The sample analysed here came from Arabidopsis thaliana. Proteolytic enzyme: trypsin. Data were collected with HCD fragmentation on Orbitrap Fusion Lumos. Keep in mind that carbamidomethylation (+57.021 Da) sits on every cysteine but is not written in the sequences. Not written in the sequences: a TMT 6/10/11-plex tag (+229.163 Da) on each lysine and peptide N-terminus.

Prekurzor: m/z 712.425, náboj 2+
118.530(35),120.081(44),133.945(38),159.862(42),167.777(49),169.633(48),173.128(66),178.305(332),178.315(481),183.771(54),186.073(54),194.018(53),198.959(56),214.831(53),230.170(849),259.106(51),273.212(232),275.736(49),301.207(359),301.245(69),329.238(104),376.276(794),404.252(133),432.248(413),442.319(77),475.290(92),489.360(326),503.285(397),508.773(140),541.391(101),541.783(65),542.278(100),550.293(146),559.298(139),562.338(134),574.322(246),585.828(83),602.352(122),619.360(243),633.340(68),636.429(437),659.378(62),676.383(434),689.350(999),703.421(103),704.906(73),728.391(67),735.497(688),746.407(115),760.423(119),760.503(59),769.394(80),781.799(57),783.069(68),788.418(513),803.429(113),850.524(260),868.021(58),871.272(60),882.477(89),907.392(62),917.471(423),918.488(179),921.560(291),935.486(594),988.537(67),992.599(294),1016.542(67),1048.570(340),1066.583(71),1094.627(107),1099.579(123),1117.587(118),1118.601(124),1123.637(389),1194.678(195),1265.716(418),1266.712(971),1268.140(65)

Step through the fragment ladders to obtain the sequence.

The neutral mass of the precursor (m/z 712.425, 2+) is 1422.835 Da.

y series, C-terminal residue first, counted from water plus a proton (19.018):
y1 376.276: +357.258 = K(+229.16)
y2 489.360: +113.084 = L/I
y3 636.429: +147.069 = F
y4 735.497: +99.068 = V
y5 850.524: +115.027 = D
y6 921.560: +71.036 = A
y7 992.599: +71.039 = A
y8 1123.637: +131.038 = M
MH+ - last y ion: 300.21 = A with the terminal +229.16

b series from the N-terminal end, starting value H+ (1.007):
b1 301.207: +300.200 = A with the terminal +229.16
b2 432.248: +131.041 = M
b3 503.285: +71.037 = A
b4 574.322: +71.037 = A
b5 689.350: +115.028 = D
b6 788.418: +99.068 = V
b7 935.486: +147.068 = F
b8 1048.570: +113.084 = L/I
Remaining mass between the last b ion and MH+ - H2O: 357.26 = K(+229.16)

The assignment is AMAADVFIK, and calculation gives its mass as 1422.831 Da. The masses do not tell L from I, so that choice is not read from the ladders.

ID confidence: very strong, 99%
Annotated peaks: 689.35 [b5], 230.17 [intact tag], 376.28 [y1], 735.50 [y4], 935.49 [b7], 788.42 [b6], 636.43 [y3], 917.47 [b7-H2O], 432.25 [b2], 503.29 [b3], 1123.64 [y8], 301.21 [b1], 1048.57 [b8], 489.36 [y2], 992.60 [y7], 921.56 [y6], 850.52 [y5], 574.32 [b4], 273.21 [a1], 404.25 [a2], 760.42 [a6], 703.42 [p-H2O++], 475.29 [a3], 120.08 [imm. F]
Apparently also in the isolation window: LCVGSGNVTVELGGGEK (3+), giving 562.34 [y3], 602.35 [b3], 619.36 [y4], 659.38 [b4], 676.38 [y5], 746.41 [b5], 803.43 [b6], 1016.54 [b8], 1117.59 [b9]